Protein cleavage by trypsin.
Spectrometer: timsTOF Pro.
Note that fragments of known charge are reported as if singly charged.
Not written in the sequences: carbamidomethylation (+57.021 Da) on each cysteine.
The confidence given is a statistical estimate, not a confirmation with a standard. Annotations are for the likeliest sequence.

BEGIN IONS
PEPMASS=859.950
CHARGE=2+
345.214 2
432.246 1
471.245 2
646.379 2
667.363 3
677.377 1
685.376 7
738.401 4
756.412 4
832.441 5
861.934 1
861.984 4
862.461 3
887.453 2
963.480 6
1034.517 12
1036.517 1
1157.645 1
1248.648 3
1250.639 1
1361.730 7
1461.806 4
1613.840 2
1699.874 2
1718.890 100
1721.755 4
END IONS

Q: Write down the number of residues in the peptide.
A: A total of 15 residues.

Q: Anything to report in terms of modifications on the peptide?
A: Yes. Reportable: hydroxyisobutyrylation on K5.

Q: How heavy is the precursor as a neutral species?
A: 1717.885 Da; that is (m/z − 1.00728) times 2.

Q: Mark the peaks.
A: 345.214 = y_3 | 432.246 = y_4 | 646.379 = y_6 | 832.441 = y_8 | 963.480 = y_9 | 1034.517 = y_10 | 1248.648 = y_11 | 1361.730 = y_12 | 471.245 = b_4 | 685.376 = b_5 | 756.412 = b_6 | 887.453 = b_7 | 667.363 = b_5-18 | 738.401 = b_6-18 | 1718.890 = parent

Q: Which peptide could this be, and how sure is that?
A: EEVLK(+86.04)AMDATLSPTK
P(correct): 90%

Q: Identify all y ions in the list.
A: y3, y4, y6, y8, y9, y10, y11 and y12.

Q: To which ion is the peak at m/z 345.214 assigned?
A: m/z 345.214 is identified as y_3, representing the last 3 residues (PTK), charge 1+.

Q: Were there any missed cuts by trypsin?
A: No.

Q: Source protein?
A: Microtubule-actin cross-linking factor 1, isoforms 1/2/3/4 (Macf1, Q9QXZ0), residues 4447 to 4461.